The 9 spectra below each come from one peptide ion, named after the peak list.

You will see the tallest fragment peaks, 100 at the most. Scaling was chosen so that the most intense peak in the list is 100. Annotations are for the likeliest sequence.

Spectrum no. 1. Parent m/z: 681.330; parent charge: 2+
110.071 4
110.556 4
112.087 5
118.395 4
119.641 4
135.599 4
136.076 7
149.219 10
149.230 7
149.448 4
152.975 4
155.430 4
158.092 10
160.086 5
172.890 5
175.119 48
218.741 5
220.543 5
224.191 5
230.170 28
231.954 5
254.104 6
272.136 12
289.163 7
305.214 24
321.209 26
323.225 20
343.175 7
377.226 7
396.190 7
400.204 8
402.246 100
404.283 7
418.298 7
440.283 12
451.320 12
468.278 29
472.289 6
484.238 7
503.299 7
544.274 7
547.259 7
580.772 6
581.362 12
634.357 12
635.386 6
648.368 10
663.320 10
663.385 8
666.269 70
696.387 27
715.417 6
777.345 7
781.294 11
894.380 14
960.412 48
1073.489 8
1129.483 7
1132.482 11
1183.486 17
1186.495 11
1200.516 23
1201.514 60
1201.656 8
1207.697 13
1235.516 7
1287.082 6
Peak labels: imm(R-NH3) at 112.087, imm(Y) at 136.076, y1-NH3+ at 158.092, y1+ at 175.119, y2-NH3+ at 272.136, y2+ at 289.163, tag ion at 305.214, y3+ at 402.246, a1+ at 440.283, b1+ at 468.278, b2+ at 581.362, y5+ at 666.269, b3+ at 696.387, y6+ at 781.294, y7+ at 894.380, b5+ at 960.412, b6+ at 1073.489
Assignment: [+304.2071]-YIDC[+45.9877]DLNR
Est. probability: 0.90

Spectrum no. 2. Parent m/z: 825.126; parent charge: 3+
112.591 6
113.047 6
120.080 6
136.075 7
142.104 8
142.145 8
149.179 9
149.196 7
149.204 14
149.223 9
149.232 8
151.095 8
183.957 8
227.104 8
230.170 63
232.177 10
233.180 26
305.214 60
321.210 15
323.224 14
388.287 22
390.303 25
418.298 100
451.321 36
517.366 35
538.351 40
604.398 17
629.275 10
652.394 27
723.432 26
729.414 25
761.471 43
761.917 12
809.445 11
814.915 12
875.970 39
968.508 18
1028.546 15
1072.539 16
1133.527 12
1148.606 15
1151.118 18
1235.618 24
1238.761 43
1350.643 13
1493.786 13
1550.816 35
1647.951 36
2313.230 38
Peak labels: imm(Y) at 136.075, tag ion at 305.214, a1+ at 390.303, b1+ at 418.298, y1+ at 451.321, b2+ at 517.366, y2+ at 538.351, b3+ at 604.398, y3+ at 652.394, y4+ at 723.432, b10++ at 875.970, b12++ at 968.508, y13++ at 1028.546, y7+ at 1072.539, y8+ at 1235.618, b6+ at 1238.761, y9+ at 1350.643, b8+ at 1550.816
Assignment: [+304.2071]-IVSSK[+304.2071]DYC[+45.9877]VTANSK[+304.2071]
Est. probability: 0.90

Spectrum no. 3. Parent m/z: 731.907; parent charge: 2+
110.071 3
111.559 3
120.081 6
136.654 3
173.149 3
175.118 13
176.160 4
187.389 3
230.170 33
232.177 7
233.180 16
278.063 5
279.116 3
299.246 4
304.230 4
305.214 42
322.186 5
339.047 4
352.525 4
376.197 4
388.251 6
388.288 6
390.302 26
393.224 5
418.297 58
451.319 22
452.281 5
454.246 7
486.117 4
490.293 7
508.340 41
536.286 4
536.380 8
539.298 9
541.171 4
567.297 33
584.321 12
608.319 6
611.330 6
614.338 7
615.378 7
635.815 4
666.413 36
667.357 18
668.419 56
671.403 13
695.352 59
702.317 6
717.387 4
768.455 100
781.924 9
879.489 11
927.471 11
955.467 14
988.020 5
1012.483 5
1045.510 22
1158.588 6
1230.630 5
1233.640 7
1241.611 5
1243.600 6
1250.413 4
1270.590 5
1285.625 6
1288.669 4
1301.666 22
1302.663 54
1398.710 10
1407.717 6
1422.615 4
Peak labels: int(C[+45.9877]Q) at 278.063, tag ion at 305.214, a1+ at 390.302, b1+ at 418.297, y1+ at 451.319, y2+ at 508.340, a2+ at 539.298, b2+ at 567.297, a3+ at 667.357, y3+ at 671.403, b3+ at 695.352, y4+ at 768.455, y5-NH3+ at 879.489, a5+ at 927.471, b5+ at 955.467, b6+ at 1012.483, y6+ at 1045.510
Assignment: [+304.2071]-LC[+45.9877]QPYGK[+304.2071]
Est. probability: 0.90

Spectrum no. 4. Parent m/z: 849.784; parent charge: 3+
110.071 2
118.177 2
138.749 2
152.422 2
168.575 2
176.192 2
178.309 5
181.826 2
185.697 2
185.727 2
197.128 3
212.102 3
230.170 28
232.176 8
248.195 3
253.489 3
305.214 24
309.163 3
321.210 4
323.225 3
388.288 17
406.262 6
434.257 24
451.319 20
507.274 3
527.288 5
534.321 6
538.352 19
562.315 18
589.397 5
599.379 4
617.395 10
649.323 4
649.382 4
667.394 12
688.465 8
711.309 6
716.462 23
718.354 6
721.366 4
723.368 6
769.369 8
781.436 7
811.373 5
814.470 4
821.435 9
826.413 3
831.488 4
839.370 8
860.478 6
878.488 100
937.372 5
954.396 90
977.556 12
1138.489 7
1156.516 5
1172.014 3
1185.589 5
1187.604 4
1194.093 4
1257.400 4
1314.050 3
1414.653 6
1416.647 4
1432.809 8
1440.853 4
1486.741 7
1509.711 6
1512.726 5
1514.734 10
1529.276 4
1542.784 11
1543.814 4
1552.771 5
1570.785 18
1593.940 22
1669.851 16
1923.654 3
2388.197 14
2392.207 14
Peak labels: int(VP) at 197.128, int(PN) at 212.102, tag ion at 305.214, a1+ at 406.262, b1+ at 434.257, y1+ at 451.319, a2+ at 534.321, y2+ at 538.352, b2+ at 562.315, int(PSK[+304.2071]-H2O) at 599.379, int(PSK[+304.2071]) at 617.395, y3-H2O+ at 649.382, y3+ at 667.394, b3+ at 711.309, int(PSK[+304.2071]V) at 716.462, y4+ at 781.436, a4+ at 811.373, b4+ at 839.370, y5-H2O+ at 860.478, y5+ at 878.488, b5-NH3+ at 937.372, b5+ at 954.396, y6+ at 977.556, b7+ at 1138.489, a8+ at 1542.784, b8-H2O+ at 1552.771, b8+ at 1570.785, y9+ at 1593.940, b9+ at 1669.851
Assignment: [+304.2071]-EQC[+45.9877]QDPSK[+304.2071]VPNESK[+304.2071]
Est. probability: 0.90

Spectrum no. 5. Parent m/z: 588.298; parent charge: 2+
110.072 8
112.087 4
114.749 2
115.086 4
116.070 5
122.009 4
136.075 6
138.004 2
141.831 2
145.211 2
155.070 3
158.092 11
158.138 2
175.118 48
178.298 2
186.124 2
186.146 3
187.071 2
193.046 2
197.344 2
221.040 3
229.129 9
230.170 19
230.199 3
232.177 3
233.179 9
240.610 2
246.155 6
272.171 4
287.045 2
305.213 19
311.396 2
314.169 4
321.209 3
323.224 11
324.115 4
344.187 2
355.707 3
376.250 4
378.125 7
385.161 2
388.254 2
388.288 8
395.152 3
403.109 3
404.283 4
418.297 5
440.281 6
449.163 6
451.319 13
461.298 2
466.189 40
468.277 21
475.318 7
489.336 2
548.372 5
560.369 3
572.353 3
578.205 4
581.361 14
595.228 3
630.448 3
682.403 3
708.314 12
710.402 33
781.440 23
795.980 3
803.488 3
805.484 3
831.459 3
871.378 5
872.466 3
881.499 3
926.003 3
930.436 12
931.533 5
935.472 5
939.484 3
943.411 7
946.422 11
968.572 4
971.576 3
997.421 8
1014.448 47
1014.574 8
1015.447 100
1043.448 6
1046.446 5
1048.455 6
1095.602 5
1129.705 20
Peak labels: imm(R-NH3) at 112.087, imm(Y) at 136.075, y1-NH3+ at 158.092, y1+ at 175.118, y2-NH3+ at 229.129, y2+ at 246.155, tag ion at 305.213, int(IEA) at 314.169, y3-NH3+ at 378.125, y3+ at 395.152, a1+ at 440.281, y4-NH3+ at 449.163, y4+ at 466.189, b1+ at 468.277, y5-NH3+ at 578.205, b2+ at 581.361, y5+ at 595.228, a3+ at 682.403, y6+ at 708.314, b3+ at 710.402, b4+ at 781.440, b5+ at 930.436
Assignment: [+304.2071]-YIEAC[+45.9877]AR
Est. probability: 0.90

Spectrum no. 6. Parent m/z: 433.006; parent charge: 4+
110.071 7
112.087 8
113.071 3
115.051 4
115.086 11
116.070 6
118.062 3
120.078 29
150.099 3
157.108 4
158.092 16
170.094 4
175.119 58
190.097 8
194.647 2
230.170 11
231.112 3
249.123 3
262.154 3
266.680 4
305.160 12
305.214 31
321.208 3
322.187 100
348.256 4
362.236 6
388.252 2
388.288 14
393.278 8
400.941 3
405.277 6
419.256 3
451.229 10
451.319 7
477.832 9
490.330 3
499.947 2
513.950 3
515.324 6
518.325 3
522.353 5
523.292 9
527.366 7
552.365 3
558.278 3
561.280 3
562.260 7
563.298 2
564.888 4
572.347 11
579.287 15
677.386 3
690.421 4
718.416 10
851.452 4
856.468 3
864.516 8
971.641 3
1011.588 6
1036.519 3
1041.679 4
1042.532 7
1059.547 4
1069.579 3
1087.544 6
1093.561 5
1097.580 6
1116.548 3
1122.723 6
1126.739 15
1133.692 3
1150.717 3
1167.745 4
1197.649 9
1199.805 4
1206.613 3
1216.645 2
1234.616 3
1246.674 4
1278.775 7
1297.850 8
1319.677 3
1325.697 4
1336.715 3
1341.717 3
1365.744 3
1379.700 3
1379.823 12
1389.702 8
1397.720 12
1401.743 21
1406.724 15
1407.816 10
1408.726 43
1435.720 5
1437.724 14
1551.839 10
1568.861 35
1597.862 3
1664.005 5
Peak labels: imm(R-NH3) at 112.087, imm(F) at 120.078, y1-H2O+ at 157.108, y1-NH3+ at 158.092, y1+ at 175.119, b2++ at 266.680, y2-NH3+ at 305.160, tag ion at 305.214, y2+ at 322.187, a1+ at 348.256, y3+ at 451.229, b2-NH3+ at 515.324, y4-H2O+ at 561.280, y4-NH3+ at 562.260, b3-NH3+ at 572.347, y4+ at 579.287, y8++ at 677.386, a4+ at 690.421, b4+ at 718.416, y5+ at 1011.588, a5+ at 1122.723, b5-NH3+ at 1133.692, b5+ at 1150.717, y7+ at 1197.649, b6+ at 1278.775, a7+ at 1379.823, b7+ at 1407.816
Assignment: [TMTpro]-ARGEK[TMTpro]QEFR
Est. probability: 0.99
Modifications: a TMTpro tag on the N-terminus and a TMTpro tag on K5
Formula: C63[13C]14H127N19[15N]4O21
Order not fixed by the main ion series: G3-E4

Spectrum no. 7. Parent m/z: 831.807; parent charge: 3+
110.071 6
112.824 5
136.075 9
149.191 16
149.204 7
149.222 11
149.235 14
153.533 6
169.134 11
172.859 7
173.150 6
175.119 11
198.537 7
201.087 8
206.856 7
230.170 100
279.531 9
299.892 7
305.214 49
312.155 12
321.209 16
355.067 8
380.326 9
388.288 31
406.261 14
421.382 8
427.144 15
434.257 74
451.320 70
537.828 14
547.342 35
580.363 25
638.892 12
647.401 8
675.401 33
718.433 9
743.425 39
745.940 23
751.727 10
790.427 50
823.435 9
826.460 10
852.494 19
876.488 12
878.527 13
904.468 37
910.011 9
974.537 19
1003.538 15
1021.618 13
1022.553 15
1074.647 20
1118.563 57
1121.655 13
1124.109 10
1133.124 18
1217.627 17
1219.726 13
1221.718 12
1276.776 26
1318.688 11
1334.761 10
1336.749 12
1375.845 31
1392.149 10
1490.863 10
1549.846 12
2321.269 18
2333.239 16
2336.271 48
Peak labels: imm(Y) at 136.075, tag ion at 305.214, a1+ at 406.261, b1+ at 434.257, y1+ at 451.320, b2+ at 547.342, y2+ at 580.363, y5++ at 638.892, a3+ at 647.401, b3+ at 675.401, y3+ at 743.425, y7++ at 745.940, b4+ at 790.427, int(TK[TMTpro]YE) at 826.460, y9++ at 852.494, b5+ at 904.468, y10++ at 910.011, b6+ at 1003.538, b7+ at 1118.563, b8+ at 1217.627, y5+ at 1276.776, b9+ at 1318.688, y6+ at 1375.845, y7+ at 1490.863
Assignment: [TMTpro]-ELQDNVDVTK[TMTpro]YEK[TMTpro]
Est. probability: 0.99
Modifications: a TMTpro tag on the N-terminus, a TMTpro tag on K10 and a TMTpro tag on K13
Formula: C92[13C]21H184N20[15N]6O35
Order not fixed by the main ion series: none

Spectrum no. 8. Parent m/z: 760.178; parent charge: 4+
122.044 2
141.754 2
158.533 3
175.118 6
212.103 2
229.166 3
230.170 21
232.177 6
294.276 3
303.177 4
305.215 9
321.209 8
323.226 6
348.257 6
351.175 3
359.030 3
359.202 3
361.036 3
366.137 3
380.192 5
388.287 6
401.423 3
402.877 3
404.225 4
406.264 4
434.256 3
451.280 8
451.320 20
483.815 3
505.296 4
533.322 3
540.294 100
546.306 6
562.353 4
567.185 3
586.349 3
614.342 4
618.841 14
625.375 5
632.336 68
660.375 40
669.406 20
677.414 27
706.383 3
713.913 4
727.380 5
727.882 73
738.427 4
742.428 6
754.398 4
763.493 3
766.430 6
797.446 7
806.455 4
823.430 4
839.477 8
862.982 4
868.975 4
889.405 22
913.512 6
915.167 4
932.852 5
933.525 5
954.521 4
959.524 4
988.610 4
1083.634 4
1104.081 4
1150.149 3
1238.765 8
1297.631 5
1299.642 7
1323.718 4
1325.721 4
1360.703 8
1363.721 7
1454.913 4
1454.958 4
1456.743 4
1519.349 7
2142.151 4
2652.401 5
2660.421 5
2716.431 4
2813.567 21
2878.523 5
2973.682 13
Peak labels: tag ion at 305.215, a1+ at 406.264, b1+ at 434.256, y1+ at 451.320, b2+ at 505.296, y2-H2O+ at 562.353, y3+ at 677.414, b7++ at 713.913, y8-H2O++ at 797.446, y4+ at 806.455, y9++ at 862.982, y10++ at 913.512, y5+ at 1238.765, p++ at 1519.349
Assignment: [TMTpro]-EAM[Oxidation]K[TMTpro]QTIEEDK[TMTpro]EPEK[TMTpro]
Est. probability: 0.90
Modifications: a TMTpro tag on the N-terminus, oxidation on M3, a TMTpro tag on K4, a TMTpro tag on K11 and a TMTpro tag on K15
Formula: C107[13C]28H225N23[15N]8O43S
Order not fixed by the main ion series: M3-Q5, E8-D10, P13-E14

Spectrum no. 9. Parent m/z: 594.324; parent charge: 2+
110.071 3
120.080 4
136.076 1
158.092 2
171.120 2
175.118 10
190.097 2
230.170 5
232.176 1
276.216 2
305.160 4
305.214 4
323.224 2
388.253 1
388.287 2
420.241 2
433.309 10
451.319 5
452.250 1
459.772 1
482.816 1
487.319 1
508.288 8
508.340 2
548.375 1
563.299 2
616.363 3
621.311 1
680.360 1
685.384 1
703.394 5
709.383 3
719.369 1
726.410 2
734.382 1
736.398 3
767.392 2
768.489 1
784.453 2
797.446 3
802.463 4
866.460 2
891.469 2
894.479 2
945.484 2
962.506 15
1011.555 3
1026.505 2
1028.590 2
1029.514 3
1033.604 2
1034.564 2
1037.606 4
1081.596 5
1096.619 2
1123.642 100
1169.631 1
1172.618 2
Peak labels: imm(F) at 120.080, y1-NH3+ at 158.092, y1+ at 175.118, y2-NH3+ at 305.160, tag ion at 305.214, b1+ at 452.250, b2-CH4SO+ at 487.319, y4+ at 508.288, b3-CH4SO+ at 616.363, b3+ at 680.360, b4-CH4SO+ at 703.394, y6-NH3+ at 719.369, y6+ at 736.398, b4+ at 767.392, b5-CH4SO+ at 802.463, b5+ at 866.460
Assignment: [TMTpro]-M[Oxidation]VESVFR
Est. probability: 0.90
Modifications: a TMTpro tag on the N-terminus and oxidation on M1
Formula: C46[13C]7H87N11[15N]2O15S
Order not fixed by the main ion series: V2-E3

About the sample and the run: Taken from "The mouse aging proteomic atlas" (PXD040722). The sample under study is from Mus musculus. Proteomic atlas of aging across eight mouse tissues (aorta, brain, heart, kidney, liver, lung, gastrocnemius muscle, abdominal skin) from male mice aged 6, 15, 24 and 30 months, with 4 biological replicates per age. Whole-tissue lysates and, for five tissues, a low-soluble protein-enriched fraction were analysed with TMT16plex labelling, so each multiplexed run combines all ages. Enzymatic digestion was performed using trypsin. Run on Orbitrap Fusion Lumos.